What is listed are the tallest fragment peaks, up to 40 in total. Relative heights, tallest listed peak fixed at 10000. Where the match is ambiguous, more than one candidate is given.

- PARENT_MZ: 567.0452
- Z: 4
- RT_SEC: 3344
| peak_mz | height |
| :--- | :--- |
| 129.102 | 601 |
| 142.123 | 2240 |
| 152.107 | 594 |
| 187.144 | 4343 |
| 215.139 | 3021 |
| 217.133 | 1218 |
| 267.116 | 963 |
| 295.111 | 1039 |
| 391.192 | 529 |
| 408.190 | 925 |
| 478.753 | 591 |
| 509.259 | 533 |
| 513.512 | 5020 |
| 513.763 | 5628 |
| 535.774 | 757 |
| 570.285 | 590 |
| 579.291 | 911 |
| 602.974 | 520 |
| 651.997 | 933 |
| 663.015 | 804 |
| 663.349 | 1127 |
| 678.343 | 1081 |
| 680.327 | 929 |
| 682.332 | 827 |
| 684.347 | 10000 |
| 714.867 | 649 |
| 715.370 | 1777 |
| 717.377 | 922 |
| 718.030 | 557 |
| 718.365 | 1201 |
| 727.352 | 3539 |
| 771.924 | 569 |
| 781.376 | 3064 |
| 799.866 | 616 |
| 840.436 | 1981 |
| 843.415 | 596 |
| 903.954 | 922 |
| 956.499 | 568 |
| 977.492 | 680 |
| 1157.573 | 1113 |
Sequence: ITPFTFH(cam)GVISNITEM(ox)KEK
Confidence: unlikely
Observed mass: 2264.152 Da
Ion assignments:
- 684.347: y17+++
- 513.763: y17++++ 13C
- 513.512: y17++++
- 187.144: a2+
- 781.376: y6+
- 215.139: b2+
- 718.365: y18+++ 13C
- 651.997: y16+++
- 680.327: y5+
- 717.377: y6-CH4SO+
- 903.954: y15++
- 977.492: y16++
- 129.102: y1-H2O+
- 718.030: y18+++
- 391.192: y6++
- 602.974: y15+++

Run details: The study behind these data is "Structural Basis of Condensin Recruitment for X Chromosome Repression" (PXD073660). The specimen is from Caenorhabditis elegans. The sample: treatment: BS3 cross-linking; dose: 0.5 mM BS3; extract: in-gel trypsin digest of cross-linked bands. For digestion, trypsin was used. Note that the instrument was Orbitrap Ascend.